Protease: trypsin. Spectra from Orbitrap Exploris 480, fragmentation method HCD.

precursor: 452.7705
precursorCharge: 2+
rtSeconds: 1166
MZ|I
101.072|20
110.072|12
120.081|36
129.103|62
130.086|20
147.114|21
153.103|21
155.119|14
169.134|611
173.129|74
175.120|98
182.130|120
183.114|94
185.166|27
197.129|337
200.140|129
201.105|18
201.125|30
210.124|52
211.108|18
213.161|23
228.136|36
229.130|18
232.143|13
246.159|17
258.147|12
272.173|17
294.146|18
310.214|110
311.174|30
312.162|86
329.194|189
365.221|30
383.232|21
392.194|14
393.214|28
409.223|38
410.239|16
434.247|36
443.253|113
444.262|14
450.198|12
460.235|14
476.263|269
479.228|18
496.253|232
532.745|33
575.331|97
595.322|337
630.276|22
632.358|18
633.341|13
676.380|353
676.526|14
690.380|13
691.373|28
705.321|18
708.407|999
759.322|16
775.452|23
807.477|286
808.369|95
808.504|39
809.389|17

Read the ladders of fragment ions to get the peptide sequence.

The precursor ion at m/z 452.7705 carries charge 2+, so its neutral mass is 903.526 Da.

From the C-terminus, the y series, with water plus one proton (19.018) as its origin:
y1 175.120: +156.102 = R
y2 246.159: +71.039 = A
y3 409.223: +163.064 = Y
y4 496.253: +87.030 = S
y5 595.322: +99.069 = V
y6 708.407: +113.085 = L/I
y7 807.477: +99.070 = V
Beyond the last y ion, up to the whole peptide (MH+): 97.06 = P

The b series goes from the N-terminus, and its starting value is a proton (1.007):
b2 197.129: +196.122 = a gap (could be P + V, in either order)
b3 310.214: +113.085 = L/I

Match: PVLVSYAR, calculated mass 903.518 Da. The ladders do not distinguish L from I.

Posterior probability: 0.99
Marked peaks:
708.407 → y6
169.134 → a2
197.129 → b2
595.322 → y5
807.477 → y7
496.253 → y4
310.214 → b3
175.120 → y1
409.223 → y3
691.373 → y6-NH3
185.166 → int(VL-CO)
213.161 → int(VL)
479.228 → y4-NH3
229.130 → y2-NH3
246.159 → y2
392.194 → y3-NH3